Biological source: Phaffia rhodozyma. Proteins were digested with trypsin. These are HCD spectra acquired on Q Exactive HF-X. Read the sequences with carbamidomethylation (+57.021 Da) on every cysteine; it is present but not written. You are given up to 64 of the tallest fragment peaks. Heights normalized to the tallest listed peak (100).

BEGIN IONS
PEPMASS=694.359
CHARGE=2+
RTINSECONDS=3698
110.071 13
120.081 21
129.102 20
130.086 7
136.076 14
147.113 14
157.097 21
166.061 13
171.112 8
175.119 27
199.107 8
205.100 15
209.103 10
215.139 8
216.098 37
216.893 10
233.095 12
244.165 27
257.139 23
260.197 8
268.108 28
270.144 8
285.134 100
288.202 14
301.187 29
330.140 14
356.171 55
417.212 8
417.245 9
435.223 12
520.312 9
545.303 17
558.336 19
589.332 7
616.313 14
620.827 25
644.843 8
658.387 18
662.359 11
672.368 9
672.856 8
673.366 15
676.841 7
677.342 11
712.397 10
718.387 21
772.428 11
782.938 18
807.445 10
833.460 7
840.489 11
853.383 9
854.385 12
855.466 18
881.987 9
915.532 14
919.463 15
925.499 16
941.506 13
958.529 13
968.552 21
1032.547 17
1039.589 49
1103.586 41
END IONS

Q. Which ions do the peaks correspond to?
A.
175.119 → y1
288.202 → y2
558.336 → y5
673.366 → y6
772.428 → y7
919.463 → y8
1032.547 → y9
1103.586 → y10
620.827 → y11(2+)
285.134 → b2
356.171 → b3
855.466 → y8-CH4SO
968.552 → y9-CH4SO
1039.589 → y10-CH4SO
257.139 → a2
662.359 → p-CH4SO(2+)
110.071 → imm(H)
120.081 → imm(F)

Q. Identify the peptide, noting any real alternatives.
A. FHAIM(ox)VDNGVLR, probability 0.99